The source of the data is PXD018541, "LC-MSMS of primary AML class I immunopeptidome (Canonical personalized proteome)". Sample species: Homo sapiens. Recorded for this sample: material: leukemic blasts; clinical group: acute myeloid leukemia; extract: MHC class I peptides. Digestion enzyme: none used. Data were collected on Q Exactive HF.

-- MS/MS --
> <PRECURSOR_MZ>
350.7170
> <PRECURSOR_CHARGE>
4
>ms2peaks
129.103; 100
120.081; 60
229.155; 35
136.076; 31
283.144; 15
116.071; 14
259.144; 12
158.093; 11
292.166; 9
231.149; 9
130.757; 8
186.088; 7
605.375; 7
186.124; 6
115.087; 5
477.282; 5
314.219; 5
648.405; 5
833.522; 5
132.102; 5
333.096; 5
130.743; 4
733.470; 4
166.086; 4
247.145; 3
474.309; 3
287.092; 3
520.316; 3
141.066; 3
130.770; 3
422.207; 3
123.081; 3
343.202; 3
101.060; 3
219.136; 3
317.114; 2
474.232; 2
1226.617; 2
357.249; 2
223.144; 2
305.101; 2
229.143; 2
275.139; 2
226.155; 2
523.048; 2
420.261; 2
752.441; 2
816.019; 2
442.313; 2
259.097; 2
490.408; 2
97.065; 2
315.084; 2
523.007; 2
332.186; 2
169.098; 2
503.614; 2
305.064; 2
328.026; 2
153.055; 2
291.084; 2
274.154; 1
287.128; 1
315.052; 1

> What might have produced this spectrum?
1. KFYKGKKYKPL | 95%

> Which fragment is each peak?
imm. F 120.081, y1 132.102, imm. Y 136.076, y2 229.155, b2-17 259.144, internal KGK 314.219, y3 357.249, internal KKY 420.261, b3-17 422.207, internal KGKK 442.313, internal YKGK 477.282, y4 520.316, y5 648.405, b6 752.441, y7 833.522

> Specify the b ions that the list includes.
b6.